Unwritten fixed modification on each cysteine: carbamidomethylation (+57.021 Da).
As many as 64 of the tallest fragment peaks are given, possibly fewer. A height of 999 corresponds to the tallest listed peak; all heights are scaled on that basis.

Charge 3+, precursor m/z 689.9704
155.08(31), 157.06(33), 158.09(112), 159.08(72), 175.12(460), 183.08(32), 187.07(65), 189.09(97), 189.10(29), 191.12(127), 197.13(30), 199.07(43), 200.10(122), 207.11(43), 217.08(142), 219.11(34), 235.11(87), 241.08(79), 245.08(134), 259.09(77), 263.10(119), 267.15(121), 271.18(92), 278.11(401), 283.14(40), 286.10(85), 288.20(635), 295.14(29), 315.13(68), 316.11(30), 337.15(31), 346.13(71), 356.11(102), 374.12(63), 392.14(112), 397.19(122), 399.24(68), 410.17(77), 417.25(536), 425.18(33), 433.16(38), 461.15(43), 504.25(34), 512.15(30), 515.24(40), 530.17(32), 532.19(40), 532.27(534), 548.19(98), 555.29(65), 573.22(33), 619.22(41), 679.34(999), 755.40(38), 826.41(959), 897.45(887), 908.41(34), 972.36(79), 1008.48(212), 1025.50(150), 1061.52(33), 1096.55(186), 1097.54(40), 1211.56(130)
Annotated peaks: 679.34 y5 | 826.41 y6 | 897.45 y7 | 288.20 y2 | 417.25 y3 | 532.27 y4 | 175.12 y1 | 278.11 b3 | 1008.48 y8-NH3 | 1025.50 y8 | 217.08 int. SE | 245.08 int. ED | 1211.56 y10 | 191.12 int. AF-CO | 397.19 a4 | 200.10 int. AQ | 267.15 int. FF-CO | 263.10 int. FD | 158.09 y1-NH3 | 392.14 int. FDE | 189.09 int. SE-CO | 271.18 y2-NH3 | 235.11 int. FS | 972.36 b9 | 241.08 int. EE-H2O | 410.17 int. FFD | 259.09 int. EE | 159.08 int. DA-CO | 346.13 int. SEE | 315.13 int. DAQ | 399.24 y3-H2O | 187.07 int. DA | 461.15 int. SEED | 199.07 int. SE-H2O | 207.11 int. FS-CO | 515.24 y4-NH3 | 433.16 int. SSEE | 504.25 y8-H2O++ | 219.11 int. AF | 425.18 b4 | 316.11 int. EDA | 295.14 int. FF
Putative IDs:
- GGYFSSEEDAQAFFDEIR (prob. 0.99)
Modifications: none; Chemical formula: C92H126N22O33; Monoisotopic mass: 2066.8858 Da; Mass error: +1.7 ppm; Bonds covered: 12 of 17; From protein: Vitamin B12-dependent ribonucleotide reductase (HYPDE_33068, N0BCM7); Residues: 124-141; Neutral mass: 2066.889 Da; Order not shown by the fragments: G1-Y3, S5-E8

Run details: The sample was sourced from Hyphomicrobium sp. MC8b. Conditions of this sample: strain: MC8b; material: cells; medium: mineral minimal medium; time: exponential phase; genome: PRJEB40967. Protease: trypsin. Measurements were performed with Q Exactive HF as the instrument.